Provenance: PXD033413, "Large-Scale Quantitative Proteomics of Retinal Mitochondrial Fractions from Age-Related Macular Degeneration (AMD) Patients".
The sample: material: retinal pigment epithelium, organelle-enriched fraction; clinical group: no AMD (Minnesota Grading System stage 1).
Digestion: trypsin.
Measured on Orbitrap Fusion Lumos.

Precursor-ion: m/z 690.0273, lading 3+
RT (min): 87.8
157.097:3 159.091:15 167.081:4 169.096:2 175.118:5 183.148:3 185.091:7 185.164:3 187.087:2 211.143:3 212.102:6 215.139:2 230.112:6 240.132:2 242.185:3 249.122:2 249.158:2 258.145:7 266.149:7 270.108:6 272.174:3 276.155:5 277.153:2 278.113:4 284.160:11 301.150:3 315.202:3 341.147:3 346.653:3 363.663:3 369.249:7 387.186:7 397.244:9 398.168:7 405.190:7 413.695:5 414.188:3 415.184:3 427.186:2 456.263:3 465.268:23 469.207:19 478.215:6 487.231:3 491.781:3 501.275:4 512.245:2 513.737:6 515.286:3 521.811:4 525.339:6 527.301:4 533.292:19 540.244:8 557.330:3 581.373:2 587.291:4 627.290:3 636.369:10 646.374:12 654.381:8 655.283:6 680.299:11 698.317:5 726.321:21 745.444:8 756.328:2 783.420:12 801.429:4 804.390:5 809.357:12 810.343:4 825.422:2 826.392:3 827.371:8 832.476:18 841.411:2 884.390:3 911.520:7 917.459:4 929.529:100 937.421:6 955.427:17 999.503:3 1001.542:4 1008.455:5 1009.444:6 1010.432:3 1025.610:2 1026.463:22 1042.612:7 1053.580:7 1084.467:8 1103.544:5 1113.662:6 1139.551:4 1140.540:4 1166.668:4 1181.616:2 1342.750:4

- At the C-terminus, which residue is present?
  Lysine, K.

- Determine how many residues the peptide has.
  Peptide length = 19 residues.

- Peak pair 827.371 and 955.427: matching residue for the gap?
  Between the peaks lies a gap of 128.056, matching glutamine (Q), for which the residue mass is 128.059.

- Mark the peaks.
  157.097: internal PS-CO, 159.091: immonium W, 167.081: internal PS-H2O, 169.096: b2, 183.148: internal LP-CO, 185.091: internal PS, 211.143: internal LP, 212.102: internal TQ-H2O, 230.112: internal TQ, 242.185: internal IK, 258.145: y2-H2O, 266.149: internal PSV-H2O, 270.108: internal PGD, 276.155: y2, 284.160: internal PSV, 301.150: internal TQA, 341.147: b4, 387.186: y3-H2O, 397.244: internal LPSV, 398.168: internal PGDQ, 456.263: y8-H2O++, 465.268: y8++, 469.207: b5, 487.231: internal QAWT, 512.245: a6, 515.286: y4-H2O, 521.811: y9++, 525.339: internal PSVIK, 533.292: y4, 540.244: b6, 557.330: y10++, 646.374: y5, 654.381: internal PSVIKE, 655.283: internal PGDQAW, 726.321: b7, 745.444: y6, 809.357: b8-H2O, 810.343: b8-NH3, 827.371: b8, 832.476: y7, 911.520: y8-H2O, 929.529: y8, 937.421: b9-H2O, 955.427: b9, 1008.455: b10-H2O, 1009.444: b10-NH3, 1026.463: b10, 1042.612: y9, 1113.662: y10, 1139.551: b11, 1342.750: y12

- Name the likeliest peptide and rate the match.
  APGDQAWTQALPSVIKEEK 90% / PAGDQAWTQALPSVIKEEK 10%
The order of two neighbouring residues is in doubt.

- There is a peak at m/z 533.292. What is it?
  m/z 533.292, ion y4, the last 4 residues (KEEK), charge 1+.

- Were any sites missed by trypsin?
  Yes, 1: after K16.

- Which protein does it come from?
  D-glutamate cyclase, mitochondrial (DGLUCY, Q7Z3D6), residues 552 to 570.